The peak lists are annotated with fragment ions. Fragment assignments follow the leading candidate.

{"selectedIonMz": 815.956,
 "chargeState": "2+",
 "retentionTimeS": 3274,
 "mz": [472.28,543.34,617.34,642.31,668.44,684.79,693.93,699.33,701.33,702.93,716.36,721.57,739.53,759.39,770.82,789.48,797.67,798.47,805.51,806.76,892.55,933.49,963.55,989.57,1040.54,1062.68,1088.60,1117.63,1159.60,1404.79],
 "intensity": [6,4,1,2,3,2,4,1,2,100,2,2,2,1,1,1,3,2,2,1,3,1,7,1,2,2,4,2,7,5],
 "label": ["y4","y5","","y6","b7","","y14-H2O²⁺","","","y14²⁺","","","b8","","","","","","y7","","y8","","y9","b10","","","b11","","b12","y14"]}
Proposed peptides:
* ILPGSTVASYVAPLDK [99%]
Monoisotopic mass: 1629.8978 Da; Share of listed intensity explained: 84%; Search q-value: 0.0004; Order not fixed by the main ion series: P3-V7, P13-K16

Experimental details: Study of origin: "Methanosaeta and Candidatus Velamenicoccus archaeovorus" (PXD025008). Sample conditions: run type: fraction series; organism: Methanosaeta and Candidatus Velamenicoccus archaeovorus (enrichment culture); material: cells; medium: methanogenic medium with limonene as carbon source; fraction: gel slice 10. Digested with trypsin. MS2 spectra: CID, acquired on LTQ Orbitrap Velos. The fragment scans are low resolution (about ±0.5 m/z).